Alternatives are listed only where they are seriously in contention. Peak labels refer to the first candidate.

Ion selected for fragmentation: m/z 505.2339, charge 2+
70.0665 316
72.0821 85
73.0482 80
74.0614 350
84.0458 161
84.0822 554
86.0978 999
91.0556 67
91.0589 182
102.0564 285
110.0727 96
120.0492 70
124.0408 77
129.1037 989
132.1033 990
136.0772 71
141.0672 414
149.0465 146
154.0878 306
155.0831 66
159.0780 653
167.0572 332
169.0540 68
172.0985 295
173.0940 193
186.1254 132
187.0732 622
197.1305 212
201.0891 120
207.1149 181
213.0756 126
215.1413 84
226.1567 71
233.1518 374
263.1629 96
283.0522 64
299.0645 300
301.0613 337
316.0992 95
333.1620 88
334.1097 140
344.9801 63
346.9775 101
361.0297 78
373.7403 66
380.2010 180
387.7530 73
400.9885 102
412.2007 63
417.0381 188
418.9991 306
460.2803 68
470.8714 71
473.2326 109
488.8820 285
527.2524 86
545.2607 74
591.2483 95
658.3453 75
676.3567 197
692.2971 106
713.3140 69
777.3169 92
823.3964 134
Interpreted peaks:
- 132.1033: y(1) +L
- 233.1518: y(2) +T
- 676.3567: y(6)
- 823.3964: y(7) +M(+15.99)
- 412.2007: y(7)^2+
- 187.0732: b(2) +GE
- 334.1097: b(3) +M(+15.99)
- 777.3169: b(7)
- 215.1413: y(2)-18
- 473.2326: y(4)-18
- 658.3453: y(6)-18
- 380.2010: y(7)-64^2+
- 316.0992: b(3)-18
- 713.3140: b(7)-64
- 159.0780: a(2)
- 333.1620: int. M(+15.99)GK
- 74.0614: imm T
- 84.0458: imm E-18
- 84.0822: imm K-17
- 86.0978: imm L/I
- 102.0564: imm E
Proposed peptides:
* GEM(+15.99)GKEETL - 99%
Formula: C40H68N10O18S
Error: +9.8 ppm
Intensity explained: 47%
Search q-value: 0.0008
Protein match: Uncharacterized protein KIAA1671 (KIAA1671, Q9BY89)
Position in protein: 20-28
Residues whose order the peaks leave open: G1-E2, G4-E7

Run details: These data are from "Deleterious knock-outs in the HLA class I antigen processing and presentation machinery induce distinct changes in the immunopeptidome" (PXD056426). Organism of origin: Homo sapiens. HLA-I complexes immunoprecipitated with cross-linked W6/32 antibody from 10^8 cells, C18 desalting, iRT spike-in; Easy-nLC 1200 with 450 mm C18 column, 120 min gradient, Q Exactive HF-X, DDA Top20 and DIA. Sample details: strain: HAP1; material: cultured cells; extract: HLA class I immunopeptides (W6/32 immunoprecipitation). No protease digestion was performed before the peptides were measured. Precursors were fragmented using HCD.